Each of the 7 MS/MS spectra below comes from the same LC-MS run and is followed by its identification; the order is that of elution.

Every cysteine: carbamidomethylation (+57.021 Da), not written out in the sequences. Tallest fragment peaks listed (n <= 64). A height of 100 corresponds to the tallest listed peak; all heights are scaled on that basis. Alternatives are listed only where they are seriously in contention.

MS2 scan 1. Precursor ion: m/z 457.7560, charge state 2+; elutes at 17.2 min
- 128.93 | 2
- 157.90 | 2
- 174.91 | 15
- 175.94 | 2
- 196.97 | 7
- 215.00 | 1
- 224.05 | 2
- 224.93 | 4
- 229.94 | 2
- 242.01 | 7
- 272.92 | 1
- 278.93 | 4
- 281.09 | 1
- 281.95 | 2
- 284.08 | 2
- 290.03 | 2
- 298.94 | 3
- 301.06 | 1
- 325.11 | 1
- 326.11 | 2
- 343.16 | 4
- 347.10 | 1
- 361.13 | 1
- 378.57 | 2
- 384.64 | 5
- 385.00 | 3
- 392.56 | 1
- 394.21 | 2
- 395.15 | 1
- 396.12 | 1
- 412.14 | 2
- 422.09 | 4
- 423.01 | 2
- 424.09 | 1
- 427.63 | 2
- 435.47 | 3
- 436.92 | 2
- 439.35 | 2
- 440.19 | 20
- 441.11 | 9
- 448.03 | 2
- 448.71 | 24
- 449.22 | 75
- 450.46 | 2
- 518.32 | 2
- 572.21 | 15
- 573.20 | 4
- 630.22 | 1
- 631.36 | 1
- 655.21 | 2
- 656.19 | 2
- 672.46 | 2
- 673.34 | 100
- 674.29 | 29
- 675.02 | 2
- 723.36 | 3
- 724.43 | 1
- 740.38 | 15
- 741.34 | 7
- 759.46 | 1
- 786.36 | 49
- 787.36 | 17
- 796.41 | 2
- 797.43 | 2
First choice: KITNPADR, probability 99%
Mass error: -0.7 ppm
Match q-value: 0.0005
Assigned peaks: y(1) at 174.91, b(2)-H2O at 224.05, b(2)-NH3 at 224.93, b(2) at 242.01, y(2) at 290.03, b(4)-NH3 or y(4)-H2O at 440.19, precursor-H2O 2+ at 448.71, y(5) at 572.21, y(5) 13C at 573.20, y(6)-H2O at 655.21, y(6) at 673.34, y(6) 13C at 674.29, b(7)-NH3 at 723.36, b(7)-NH3 13C at 724.43, b(7) at 740.38, b(7) 13C at 741.34, y(7) at 786.36, y(7) 13C at 787.36

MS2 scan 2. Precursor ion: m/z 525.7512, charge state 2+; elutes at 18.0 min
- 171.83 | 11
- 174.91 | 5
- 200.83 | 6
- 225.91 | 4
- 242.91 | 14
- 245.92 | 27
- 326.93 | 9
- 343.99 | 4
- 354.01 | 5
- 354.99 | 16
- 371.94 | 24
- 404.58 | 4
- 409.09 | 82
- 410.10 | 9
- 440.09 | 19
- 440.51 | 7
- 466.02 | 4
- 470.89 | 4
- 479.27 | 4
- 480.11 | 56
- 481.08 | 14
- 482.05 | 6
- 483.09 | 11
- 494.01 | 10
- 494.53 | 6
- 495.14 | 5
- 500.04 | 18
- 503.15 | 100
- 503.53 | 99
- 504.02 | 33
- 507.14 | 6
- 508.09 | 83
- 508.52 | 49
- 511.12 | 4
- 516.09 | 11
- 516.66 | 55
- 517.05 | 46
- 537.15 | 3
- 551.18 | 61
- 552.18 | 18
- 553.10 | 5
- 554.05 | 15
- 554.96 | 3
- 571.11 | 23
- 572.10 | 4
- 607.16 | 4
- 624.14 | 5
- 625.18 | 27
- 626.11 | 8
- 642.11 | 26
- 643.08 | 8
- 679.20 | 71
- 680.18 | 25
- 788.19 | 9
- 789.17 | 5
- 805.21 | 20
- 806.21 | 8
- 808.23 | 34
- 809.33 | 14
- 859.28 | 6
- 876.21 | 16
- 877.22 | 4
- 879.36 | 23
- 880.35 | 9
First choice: GNAEQAAYAR, probability 99%
Mass error: -1.1 ppm
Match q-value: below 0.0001
Assigned peaks: b(2) at 171.83, y(1) at 174.91, b(3)-NH3 at 225.91, b(3) at 242.91, y(2) at 245.92, a(4) at 343.99, b(4)-H2O at 354.01, b(4)-NH3 at 354.99, b(4) at 371.94, y(7) 2+ at 404.58, y(3) at 409.09, y(3) 13C at 410.10, y(8) 2+ at 440.09, y(4) at 480.11, y(4) 13C at 481.08, b(5)-NH3 at 483.09, b(5) at 500.04, precursor-H2O 2+ at 516.66, y(5) at 551.18, y(5) 13C at 552.18, b(6)-NH3 at 554.05, b(6)-NH3 13C at 554.96, b(6) at 571.11, b(6) 13C at 572.10, b(7)-H2O at 624.14, b(7)-NH3 at 625.18, b(7)-NH3 13C at 626.11, b(7) at 642.11, b(7) 13C at 643.08, y(6) at 679.20, y(6) 13C at 680.18, b(8)-NH3 at 788.19, b(8)-NH3 13C at 789.17, b(8) at 805.21, b(8) 13C at 806.21, y(7) at 808.23, y(7) 13C at 809.33, b(9)-NH3 at 859.28, b(9) at 876.21, b(9) 13C at 877.22, y(8) at 879.36, y(8) 13C at 880.35

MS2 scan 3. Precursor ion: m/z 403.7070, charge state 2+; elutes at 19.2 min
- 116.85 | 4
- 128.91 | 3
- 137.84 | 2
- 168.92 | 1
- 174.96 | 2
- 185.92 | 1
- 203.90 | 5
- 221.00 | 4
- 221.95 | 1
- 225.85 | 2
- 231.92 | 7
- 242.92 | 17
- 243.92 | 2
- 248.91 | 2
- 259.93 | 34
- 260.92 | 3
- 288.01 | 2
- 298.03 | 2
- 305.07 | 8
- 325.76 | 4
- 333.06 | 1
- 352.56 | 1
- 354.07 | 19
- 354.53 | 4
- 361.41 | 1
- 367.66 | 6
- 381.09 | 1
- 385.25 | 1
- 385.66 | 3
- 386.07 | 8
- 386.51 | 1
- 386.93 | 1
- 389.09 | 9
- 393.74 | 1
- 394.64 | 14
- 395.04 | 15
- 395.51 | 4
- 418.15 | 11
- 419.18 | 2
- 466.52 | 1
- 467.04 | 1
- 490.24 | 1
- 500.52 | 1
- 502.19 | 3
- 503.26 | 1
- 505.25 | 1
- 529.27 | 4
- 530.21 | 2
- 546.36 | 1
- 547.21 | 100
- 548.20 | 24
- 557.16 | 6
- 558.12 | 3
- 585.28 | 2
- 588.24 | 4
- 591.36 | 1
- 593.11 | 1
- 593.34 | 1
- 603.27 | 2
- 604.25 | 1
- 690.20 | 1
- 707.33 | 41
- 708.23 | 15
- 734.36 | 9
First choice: VCELTGK, probability 99%
Mass error: -1.2 ppm
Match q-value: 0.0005
Assigned peaks: y(2) at 203.90, a(2) at 231.92, b(2) at 259.93, y(3) at 305.07, y(6) 2+ at 354.07, b(3) at 389.09, precursor-H2O 2+ at 394.64, y(4) at 418.15, y(4) 13C at 419.18, b(4) at 502.19, b(4) 13C at 503.26, y(5)-H2O at 529.27, y(5) at 547.21, y(5) 13C at 548.20, b(5) at 603.27, y(6) at 707.33, y(6) 13C at 708.23

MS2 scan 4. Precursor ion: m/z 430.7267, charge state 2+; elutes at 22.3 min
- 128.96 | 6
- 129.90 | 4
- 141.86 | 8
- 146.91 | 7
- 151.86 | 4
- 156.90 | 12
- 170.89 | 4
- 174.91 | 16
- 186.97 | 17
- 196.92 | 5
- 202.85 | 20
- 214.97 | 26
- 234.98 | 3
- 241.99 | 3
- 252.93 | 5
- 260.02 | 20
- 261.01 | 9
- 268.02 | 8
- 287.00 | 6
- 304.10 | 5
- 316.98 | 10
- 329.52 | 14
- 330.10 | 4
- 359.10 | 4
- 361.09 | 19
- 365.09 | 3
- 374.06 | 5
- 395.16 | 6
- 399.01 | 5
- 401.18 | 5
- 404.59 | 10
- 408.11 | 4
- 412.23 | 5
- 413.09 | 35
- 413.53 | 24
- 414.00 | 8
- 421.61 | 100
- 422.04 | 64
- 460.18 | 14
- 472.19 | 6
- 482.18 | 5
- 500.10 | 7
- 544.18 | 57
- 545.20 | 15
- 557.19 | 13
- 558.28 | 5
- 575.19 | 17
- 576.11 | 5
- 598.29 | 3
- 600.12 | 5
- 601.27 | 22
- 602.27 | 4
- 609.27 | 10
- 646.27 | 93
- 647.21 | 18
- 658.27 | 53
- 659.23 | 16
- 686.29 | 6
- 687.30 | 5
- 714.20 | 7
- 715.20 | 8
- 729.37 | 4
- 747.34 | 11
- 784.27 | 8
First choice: LTADVGER, probability 99%
Mass error: -1.3 ppm
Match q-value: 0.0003
Assigned peaks: y(1) at 174.91, a(2) at 186.97, b(2) at 214.97, b(3)-H2O at 268.02, y(2)-NH3 at 287.00, y(2) at 304.10, y(3) at 361.09, y(7) 2+ at 374.06, b(4) at 401.18, precursor-H2O 2+ at 421.61, y(4) at 460.18, a(5) at 472.19, b(5)-H2O at 482.18, b(5) at 500.10, b(6) at 557.19, b(6) 13C at 558.28, y(5) at 575.19, y(5) 13C at 576.11, y(6) at 646.27, y(6) 13C at 647.21, a(7) at 658.27, b(7) at 686.29, y(7)-H2O at 729.37, y(7) at 747.34

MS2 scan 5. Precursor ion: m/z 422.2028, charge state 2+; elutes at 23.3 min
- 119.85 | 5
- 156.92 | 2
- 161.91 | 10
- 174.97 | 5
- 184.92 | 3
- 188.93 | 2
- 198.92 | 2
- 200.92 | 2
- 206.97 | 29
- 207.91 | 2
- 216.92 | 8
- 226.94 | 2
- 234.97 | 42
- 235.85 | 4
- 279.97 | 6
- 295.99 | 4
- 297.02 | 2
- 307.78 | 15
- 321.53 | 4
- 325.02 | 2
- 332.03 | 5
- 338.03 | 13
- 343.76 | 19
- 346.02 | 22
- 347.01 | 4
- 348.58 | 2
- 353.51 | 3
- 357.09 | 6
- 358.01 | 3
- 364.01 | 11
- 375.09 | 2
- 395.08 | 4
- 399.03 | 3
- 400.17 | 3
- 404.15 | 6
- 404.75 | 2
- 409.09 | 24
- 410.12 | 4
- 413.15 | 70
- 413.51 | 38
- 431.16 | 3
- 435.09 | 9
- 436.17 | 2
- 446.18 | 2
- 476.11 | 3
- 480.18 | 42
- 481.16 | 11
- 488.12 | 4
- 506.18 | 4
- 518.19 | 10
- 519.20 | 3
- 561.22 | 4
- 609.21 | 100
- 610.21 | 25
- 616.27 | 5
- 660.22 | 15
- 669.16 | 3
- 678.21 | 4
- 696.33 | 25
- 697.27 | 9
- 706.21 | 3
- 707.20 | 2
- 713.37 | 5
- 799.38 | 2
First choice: FSEAAYR, probability 99%
Mass error: -1.4 ppm
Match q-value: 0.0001
Assigned peaks: y(1) at 174.97, a(2) at 206.97, b(2)-H2O at 216.92, b(2) at 234.97, y(2) at 338.03, b(3)-H2O at 346.02, y(6) 2+ at 348.58, b(3) at 364.01, y(3) at 409.09, y(3) 13C at 410.12, precursor-H2O 2+ at 413.15, b(4) at 435.09, b(4) 13C at 436.17, y(4) at 480.18, y(4) 13C at 481.16, b(5)-H2O at 488.12, b(5) at 506.18, y(5) at 609.21, y(5) 13C at 610.21, b(6) at 669.16, y(6)-H2O at 678.21, y(6) at 696.33, y(6) 13C at 697.27

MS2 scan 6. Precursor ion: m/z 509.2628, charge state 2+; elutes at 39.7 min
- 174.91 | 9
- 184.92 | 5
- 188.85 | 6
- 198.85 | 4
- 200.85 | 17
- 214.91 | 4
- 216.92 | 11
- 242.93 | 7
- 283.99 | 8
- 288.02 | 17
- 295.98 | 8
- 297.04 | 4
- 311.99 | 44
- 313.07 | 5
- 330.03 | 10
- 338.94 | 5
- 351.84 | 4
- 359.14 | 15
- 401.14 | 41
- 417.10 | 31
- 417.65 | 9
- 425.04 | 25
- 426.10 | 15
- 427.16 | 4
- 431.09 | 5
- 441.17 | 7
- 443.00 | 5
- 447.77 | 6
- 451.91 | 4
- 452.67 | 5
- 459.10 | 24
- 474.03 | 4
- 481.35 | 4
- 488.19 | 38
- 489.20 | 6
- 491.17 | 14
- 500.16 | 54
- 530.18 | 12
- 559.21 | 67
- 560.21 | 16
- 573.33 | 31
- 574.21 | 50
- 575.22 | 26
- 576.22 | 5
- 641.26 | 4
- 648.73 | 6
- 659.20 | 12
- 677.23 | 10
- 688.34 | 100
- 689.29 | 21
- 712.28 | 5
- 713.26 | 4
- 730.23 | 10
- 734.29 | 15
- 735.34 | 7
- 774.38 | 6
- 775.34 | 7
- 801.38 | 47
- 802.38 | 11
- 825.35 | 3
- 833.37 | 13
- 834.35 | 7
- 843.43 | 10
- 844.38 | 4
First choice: DTIEAEALR, probability 99%
Mass error: -2.7 ppm
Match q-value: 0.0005
Assigned peaks: y(1) at 174.91, b(2) at 216.92, y(2) at 288.02, b(3)-H2O at 311.99, b(3) at 330.03, y(3) at 359.14, y(7) 2+ at 401.14, a(4) at 431.09, b(4)-H2O at 441.17, b(4) at 459.10, y(4) at 488.19, y(4) 13C at 489.20, precursor-H2O 2+ at 500.16, b(5) at 530.18, y(5) at 559.21, y(5) 13C at 560.21, b(6)-H2O at 641.26, b(6) at 659.20, y(6) at 688.34, y(6) 13C at 689.29, b(7)-H2O at 712.28, b(7) at 730.23, y(7) at 801.38, y(7) 13C at 802.38, b(8)-H2O at 825.35, b(8) at 843.43, b(8) 13C at 844.38

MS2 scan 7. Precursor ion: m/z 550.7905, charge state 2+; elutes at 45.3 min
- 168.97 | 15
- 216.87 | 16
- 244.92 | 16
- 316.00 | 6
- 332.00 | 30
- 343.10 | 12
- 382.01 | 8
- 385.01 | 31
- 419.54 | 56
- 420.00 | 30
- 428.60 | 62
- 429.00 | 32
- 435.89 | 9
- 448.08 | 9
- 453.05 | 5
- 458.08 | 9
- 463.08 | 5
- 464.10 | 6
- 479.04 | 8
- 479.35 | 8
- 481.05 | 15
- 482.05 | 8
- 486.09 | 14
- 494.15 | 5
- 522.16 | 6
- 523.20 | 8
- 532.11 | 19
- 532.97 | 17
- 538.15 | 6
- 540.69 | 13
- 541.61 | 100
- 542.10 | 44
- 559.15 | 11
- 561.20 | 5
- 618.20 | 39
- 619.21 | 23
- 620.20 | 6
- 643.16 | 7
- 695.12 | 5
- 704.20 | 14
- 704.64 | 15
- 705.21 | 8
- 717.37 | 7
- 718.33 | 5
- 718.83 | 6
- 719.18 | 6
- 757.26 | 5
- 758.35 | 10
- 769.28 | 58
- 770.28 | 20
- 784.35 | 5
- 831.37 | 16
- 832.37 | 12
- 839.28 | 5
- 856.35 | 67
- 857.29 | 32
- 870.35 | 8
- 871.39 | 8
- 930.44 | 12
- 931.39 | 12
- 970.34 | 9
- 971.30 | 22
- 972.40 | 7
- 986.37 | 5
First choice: LMSPLTDPAR, probability 99%
Mass error: -2.8 ppm
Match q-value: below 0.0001
Assigned peaks: a(2) at 216.87, b(2) at 244.92, b(3) at 332.00, y(3) at 343.10, y(7) 2+ at 385.01, y(8) 2+ at 428.60, b(4) at 429.00, y(4) at 458.08, y(9) 2+ at 494.15, precursor-H2O 2+ at 541.61, y(5) at 559.15, b(6) at 643.16, b(7) at 758.35, y(7) at 769.28, y(7) 13C at 770.28, y(8)-NH3 at 839.28, y(8) at 856.35, y(8) 13C at 857.29, y(9)-NH3 at 970.34

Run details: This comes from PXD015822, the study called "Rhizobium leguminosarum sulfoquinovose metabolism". The sample material stems from Rhizobium cf. leguminosarum. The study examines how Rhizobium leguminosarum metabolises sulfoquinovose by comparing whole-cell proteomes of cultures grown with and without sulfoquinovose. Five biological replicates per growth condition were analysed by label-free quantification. The sample: material: whole cell lysate; treatment: sulfoquinovose. Digestion: trypsin. Acquired on LTQ Orbitrap Elite with CID. Expect fragment mass errors of up to 0.5 m/z.